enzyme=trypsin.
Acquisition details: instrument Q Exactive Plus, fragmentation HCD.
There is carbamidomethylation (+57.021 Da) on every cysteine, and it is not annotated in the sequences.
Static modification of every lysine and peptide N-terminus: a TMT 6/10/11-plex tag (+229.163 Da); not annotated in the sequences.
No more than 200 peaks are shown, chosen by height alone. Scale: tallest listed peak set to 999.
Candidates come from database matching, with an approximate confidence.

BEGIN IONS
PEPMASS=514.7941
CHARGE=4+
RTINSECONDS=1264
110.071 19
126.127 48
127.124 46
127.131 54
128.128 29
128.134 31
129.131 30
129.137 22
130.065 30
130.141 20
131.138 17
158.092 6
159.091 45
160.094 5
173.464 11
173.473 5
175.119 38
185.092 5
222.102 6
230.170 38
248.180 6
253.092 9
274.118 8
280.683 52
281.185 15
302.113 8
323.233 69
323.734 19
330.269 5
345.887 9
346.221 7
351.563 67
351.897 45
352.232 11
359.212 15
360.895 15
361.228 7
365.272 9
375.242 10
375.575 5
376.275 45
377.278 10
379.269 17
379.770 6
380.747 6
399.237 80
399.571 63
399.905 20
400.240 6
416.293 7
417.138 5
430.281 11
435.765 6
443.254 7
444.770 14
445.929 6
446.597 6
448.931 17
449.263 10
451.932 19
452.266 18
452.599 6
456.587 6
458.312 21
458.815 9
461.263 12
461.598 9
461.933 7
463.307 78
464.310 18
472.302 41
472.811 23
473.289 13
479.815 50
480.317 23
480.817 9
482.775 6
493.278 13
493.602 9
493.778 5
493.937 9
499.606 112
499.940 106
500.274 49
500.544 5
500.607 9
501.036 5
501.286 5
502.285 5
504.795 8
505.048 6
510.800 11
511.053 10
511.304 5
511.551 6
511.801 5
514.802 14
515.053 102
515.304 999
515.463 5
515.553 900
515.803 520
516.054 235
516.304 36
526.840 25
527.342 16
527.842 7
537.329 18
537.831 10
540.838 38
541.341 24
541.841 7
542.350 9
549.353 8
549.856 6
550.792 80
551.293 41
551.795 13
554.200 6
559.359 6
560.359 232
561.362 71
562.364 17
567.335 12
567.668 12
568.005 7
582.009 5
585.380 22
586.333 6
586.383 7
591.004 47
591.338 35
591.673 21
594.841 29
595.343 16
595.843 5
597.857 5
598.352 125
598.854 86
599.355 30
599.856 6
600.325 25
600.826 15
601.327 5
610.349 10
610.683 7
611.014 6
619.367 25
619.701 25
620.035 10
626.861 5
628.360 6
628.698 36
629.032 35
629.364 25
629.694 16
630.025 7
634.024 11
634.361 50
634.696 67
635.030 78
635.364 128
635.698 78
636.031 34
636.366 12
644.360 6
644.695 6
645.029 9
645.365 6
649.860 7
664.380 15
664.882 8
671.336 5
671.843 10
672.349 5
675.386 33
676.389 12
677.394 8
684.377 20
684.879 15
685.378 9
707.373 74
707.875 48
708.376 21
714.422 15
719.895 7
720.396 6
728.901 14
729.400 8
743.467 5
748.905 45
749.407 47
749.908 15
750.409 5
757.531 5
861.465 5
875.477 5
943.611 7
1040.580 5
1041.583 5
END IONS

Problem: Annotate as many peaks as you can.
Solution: y_1 at 376.275 | y_2 at 463.307 | y_3 at 560.359 | y_3^2+ at 280.683 | y_4 at 675.386 | y_5 at 861.465 | b_3 at 757.531 | b_3^2+ at 379.269 | b_4 at 943.611 | b_5^2+ at 540.838 | b_5^3+ at 360.895 | b_6^2+ at 598.352 | b_6^3+ at 399.237 | b_7^3+ at 461.263 | b_8^2+ at 748.905 | b_8^3+ at 499.606 | y_3-H2O at 542.350 | int(PS) at 185.092 | int(HD) at 253.092 | int(DW-CO) at 274.118 | int(DW) at 302.113 | int(DWD) at 417.138 | int(HDWD) at 554.200 | imm H at 110.071 | imm W at 159.091 | tag ion at 230.170 | reporter at 126.127 | reporter at 127.124 | reporter at 127.131 | reporter at 128.128 | reporter at 128.134 | reporter at 129.131 | reporter at 129.137 | reporter at 130.141 | reporter at 131.138 | imm W isotope at 160.094 | y_3^2+ isotope at 281.185 | b_5^3+ isotope at 361.228 | y_1 isotope at 377.278 | b_3^2+ isotope at 379.770 | b_6^3+ isotope at 399.571 | b_6^3+ 2nd isotope at 399.905 | b_6^3+ 3rd isotope at 400.240 | b_7^3+ isotope at 461.598 | b_7^3+ 2nd isotope at 461.933 | y_2 isotope at 464.310 | b_8^3+ isotope at 499.940 | b_8^3+ 2nd isotope at 500.274 | b_8^3+ 3rd isotope at 500.607 | b_5^2+ isotope at 541.341 | b_5^2+ 2nd isotope at 541.841 | y_3 isotope at 561.362 | y_3 2nd isotope at 562.364 | b_6^2+ isotope at 598.854 | b_6^2+ 2nd isotope at 599.355 | b_6^2+ 3rd isotope at 599.856 | y_4 isotope at 676.389 | y_4 2nd isotope at 677.394 | b_8^2+ isotope at 749.407 | b_8^2+ 2nd isotope at 749.908 | b_8^2+ 3rd isotope at 750.409

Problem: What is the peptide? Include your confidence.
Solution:
#1 KGLWHDWDPSK | 99%